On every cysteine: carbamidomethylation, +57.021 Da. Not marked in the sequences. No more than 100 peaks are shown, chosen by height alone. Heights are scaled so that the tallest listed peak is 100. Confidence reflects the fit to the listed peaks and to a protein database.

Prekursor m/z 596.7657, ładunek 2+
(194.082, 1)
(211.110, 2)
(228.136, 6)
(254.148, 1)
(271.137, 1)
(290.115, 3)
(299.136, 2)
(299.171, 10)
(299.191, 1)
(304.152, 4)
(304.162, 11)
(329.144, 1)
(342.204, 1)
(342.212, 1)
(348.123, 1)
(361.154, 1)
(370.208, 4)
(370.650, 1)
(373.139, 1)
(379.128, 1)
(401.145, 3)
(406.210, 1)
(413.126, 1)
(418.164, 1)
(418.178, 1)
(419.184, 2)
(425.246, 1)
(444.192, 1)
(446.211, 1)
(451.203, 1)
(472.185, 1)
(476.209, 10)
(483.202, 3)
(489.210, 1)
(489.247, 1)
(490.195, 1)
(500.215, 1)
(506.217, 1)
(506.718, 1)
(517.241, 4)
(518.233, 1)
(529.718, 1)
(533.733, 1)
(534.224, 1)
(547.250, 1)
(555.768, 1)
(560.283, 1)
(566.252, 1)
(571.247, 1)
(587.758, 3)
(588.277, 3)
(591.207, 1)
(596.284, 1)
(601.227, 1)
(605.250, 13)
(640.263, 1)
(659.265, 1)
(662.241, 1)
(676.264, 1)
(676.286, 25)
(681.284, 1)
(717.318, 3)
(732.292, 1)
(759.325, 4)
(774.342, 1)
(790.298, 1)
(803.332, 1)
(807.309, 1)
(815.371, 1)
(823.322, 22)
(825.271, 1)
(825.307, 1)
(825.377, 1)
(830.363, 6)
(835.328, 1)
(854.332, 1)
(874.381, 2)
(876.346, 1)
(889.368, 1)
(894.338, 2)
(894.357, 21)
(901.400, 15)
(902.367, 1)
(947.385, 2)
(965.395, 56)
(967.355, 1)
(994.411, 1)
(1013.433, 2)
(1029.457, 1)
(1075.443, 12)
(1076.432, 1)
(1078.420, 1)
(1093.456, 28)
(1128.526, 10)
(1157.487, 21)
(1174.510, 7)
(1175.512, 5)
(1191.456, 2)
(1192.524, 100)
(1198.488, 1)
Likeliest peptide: VQAAM[+15.9949]AEGDER
Confidence in the match: almost certain, 99%
Lower-ranked matches: n/a
Mods: oxidation on M5 | Monoisotopic mass: 1191.5190 Da | Backbone bonds with an ion: 9 of 10 | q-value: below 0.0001 | Precursor neutral mass: 1191.517 Da
Identified fragments: 1192.52 precursor | 965.40 y9 | 1093.46 y10 | 676.29 y6 | 823.32 y7 | 894.36 y8 | 901.40 y9-CH4SO | 605.25 y5 | 1075.44 y10-H2O | 304.16 y2 | 476.21 y4 | 299.17 b3 | 228.14 b2 | 830.36 y8-CH4SO | 517.24 b5 | 370.21 b4 | 759.33 y7-CH4SO | 483.20 y9++ | 587.76 precursor-H2O++ | 290.12 int. AAM[+15.9949] | 717.32 b7 | 588.28 b6 | 211.11 b2-NH3 | 419.18 y3 | 947.39 y9-H2O | 889.37 b9 | 342.21 a4 | 1029.46 y10-CH4SO | 489.25 a5 | 451.20 y9-CH4SO++ | 659.27 y6-NH3 | 1076.43 y10-NH3 | 774.34 b8 | 500.22 b5-NH3 | 560.28 a6 | 571.25 b6-NH3 | 348.12 int. M[+15.9949]AE | 361.15 int. AAM[+15.9949]A | 271.14 int. QAA | 876.35 y8-H2O

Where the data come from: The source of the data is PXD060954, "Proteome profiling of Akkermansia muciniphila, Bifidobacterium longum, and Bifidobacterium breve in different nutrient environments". Species: Akkermansia muciniphila ATCC BAA-835. The enzyme used for digestion was trypsin. Instrument used: timsTOF Pro.